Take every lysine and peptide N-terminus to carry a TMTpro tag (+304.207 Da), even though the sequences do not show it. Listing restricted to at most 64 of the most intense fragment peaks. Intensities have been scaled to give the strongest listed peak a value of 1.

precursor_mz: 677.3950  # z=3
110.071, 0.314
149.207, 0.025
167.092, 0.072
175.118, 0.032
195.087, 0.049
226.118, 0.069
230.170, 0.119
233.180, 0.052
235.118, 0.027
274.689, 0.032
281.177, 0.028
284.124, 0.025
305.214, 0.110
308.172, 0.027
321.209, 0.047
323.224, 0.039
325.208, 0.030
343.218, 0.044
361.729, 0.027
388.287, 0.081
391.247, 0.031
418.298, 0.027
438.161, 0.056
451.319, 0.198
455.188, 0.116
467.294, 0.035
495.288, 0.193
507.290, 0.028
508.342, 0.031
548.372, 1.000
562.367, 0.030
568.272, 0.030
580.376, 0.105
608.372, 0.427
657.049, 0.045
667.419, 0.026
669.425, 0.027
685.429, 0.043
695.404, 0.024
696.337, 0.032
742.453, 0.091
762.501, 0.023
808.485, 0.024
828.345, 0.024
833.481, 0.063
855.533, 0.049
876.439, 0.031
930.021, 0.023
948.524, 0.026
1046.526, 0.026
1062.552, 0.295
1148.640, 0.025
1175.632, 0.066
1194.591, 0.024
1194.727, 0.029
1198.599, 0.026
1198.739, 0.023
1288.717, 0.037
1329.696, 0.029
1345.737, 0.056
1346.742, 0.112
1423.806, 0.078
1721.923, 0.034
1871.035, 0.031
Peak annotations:
  451.319 y1 +K
  548.372 y2 +P
  274.689 y2 2+
  685.429 y3 +H
  343.218 y3 2+
  742.453 y4 +G
  855.533 y5 +L
  495.288 b1 +W(kyn)
  608.372 b2 +L
  833.481 b4 +PQ
  1062.552 b6 +ND
  1175.632 b7 +L
  1288.717 b8 +L
  1345.737 b9 +G
  667.419 y3-H2O
  467.294 a1
  580.376 a2
  167.092 internal-GH-CO
  195.087 internal-GH
  226.118 internal-PQ
  235.118 internal-HP
  308.172 internal-LGH
  455.188 internal-PQND
  568.272 internal-PQNDL
  110.071 immonium H
  305.214 cleaved tag
Sequences that fit:
- W(kyn)LPQNDLLGHPK, 0.45
- W(kyn)IPQNDLLGHPK, 0.45
The I/L forms fit the peaks equally well.

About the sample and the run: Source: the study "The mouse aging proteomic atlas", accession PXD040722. Species: Mus musculus. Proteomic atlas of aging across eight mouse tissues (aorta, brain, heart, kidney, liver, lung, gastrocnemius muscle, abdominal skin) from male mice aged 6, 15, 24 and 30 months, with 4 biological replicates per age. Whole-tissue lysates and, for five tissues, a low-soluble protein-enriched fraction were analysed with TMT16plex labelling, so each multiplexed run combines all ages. The sample: strain: C57BL/6J; genotype: wild type; mixed in run: ages 6, 15, 24 and 30 months. Proteins were proteolysed with trypsin. Instrument: Orbitrap Fusion Lumos.